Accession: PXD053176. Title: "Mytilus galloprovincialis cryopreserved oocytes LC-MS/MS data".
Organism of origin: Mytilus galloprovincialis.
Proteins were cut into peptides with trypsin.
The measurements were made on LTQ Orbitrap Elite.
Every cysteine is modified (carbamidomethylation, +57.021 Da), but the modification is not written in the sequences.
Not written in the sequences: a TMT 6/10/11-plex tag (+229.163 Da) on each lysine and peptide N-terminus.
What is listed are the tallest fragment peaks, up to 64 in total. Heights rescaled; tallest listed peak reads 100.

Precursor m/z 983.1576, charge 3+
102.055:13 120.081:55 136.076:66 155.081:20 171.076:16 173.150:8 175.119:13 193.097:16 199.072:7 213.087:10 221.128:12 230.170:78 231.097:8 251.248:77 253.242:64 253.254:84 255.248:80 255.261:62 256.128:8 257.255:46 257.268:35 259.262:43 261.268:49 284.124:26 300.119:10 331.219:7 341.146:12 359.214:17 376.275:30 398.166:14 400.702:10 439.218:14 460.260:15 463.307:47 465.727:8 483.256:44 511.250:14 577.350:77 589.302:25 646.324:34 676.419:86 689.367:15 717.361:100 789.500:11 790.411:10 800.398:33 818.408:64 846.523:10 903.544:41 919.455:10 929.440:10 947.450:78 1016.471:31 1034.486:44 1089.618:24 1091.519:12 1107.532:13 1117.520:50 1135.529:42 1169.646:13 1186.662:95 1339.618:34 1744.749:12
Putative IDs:
1. ETEGATESTFGYTSAPGEGGIVNSK	very high, 99%
Chemical formula: C121[13C]8H201N29[15N]2O47 | Mass error: +0.3 ppm | Cleavages seen: 19 of 24 | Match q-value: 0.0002 | Source protein: Translocon-associated protein subunit beta (MGAL_10B021019, A0A8B6E3A2) | Precursor neutral mass: 2946.451 Da | Residues whose order the peaks leave open: F10-G11, Y12-A15, G17-E18
Fragment assignments: 102.06 = immonium E, 120.08 = immonium F, 136.08 = immonium Y, 155.08 = int(PG), 213.09 = int(TE-H2O), 230.17 = tag ion, 231.10 = int(TE), 256.13 = int(SAP), 284.12 = int(PGE), 331.22 = a1, 341.15 = int(PGEG), 359.21 = b1, 376.28 = y1, 398.17 = int(PGEGG), 460.26 = b2, 463.31 = y2, 511.25 = int(PGEGGI), 577.35 = y3, 589.30 = b3, 646.32 = b4, 676.42 = y4, 689.37 = a5, 717.36 = b5, 789.50 = y5, 790.41 = a6, 800.40 = b6-H2O, 818.41 = b6, 846.52 = y6, 903.54 = y7, 919.46 = a7, 929.44 = b7-H2O, 947.45 = b7, 1016.47 = b8-H2O, 1034.49 = b8, 1089.62 = y9, 1107.53 = y20-NH3²⁺, 1117.52 = b9-H2O, 1135.53 = b9, 1169.65 = y10-NH3, 1186.66 = y10, 1339.62 = b11